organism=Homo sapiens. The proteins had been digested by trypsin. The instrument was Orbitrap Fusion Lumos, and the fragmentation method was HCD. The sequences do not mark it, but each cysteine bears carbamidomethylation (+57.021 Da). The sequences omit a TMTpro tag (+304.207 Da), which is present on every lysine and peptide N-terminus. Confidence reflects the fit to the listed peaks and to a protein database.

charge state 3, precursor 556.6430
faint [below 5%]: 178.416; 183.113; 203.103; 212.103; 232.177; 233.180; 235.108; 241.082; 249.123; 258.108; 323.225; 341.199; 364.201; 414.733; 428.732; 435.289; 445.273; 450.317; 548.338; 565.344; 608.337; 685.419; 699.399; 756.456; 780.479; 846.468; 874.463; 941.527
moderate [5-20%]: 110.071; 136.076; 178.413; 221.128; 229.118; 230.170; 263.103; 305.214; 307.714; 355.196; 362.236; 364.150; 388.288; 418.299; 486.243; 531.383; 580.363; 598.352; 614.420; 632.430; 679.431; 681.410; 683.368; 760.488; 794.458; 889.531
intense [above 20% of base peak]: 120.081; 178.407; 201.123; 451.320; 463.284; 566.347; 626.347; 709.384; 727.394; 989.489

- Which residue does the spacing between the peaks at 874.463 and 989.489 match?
  Delta = 115.026; match: aspartate (D) (residue mass 115.027).

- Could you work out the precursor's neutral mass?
  (m/z − 1.00728) × 3 = 1666.907 Da.

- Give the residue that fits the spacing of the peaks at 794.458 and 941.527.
  Observed 147.069, residue mass 147.068, matched to phenylalanine (F).

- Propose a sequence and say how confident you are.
  1) GTYTFDIDK - firm, 99%

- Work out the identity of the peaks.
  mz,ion
120.08,imm. F
136.08,imm. Y
201.12,DI-CO internal
221.13,TF-CO internal
229.12,DI internal
235.11,FD-CO internal
249.12,TF internal
263.10,FD internal
305.21,tag ion
362.24,b1
364.15,TFD internal
435.29,a2
445.27,b2-H2O
451.32,y1
463.28,b2
548.34,y2-H2O
566.35,y2
598.35,a3
608.34,b3-H2O
626.35,b3
679.43,y3
699.40,a4
709.38,b4-H2O
727.39,b4
794.46,y4
846.47,a5
874.46,b5
941.53,y5
989.49,b6
Further peaks fit a co-eluting peptide: LLTQEVTEK (3+), giving b2 531.38, y2 580.36, b3 632.43, y3 681.41, b4 760.49, y4 780.48, b5 889.53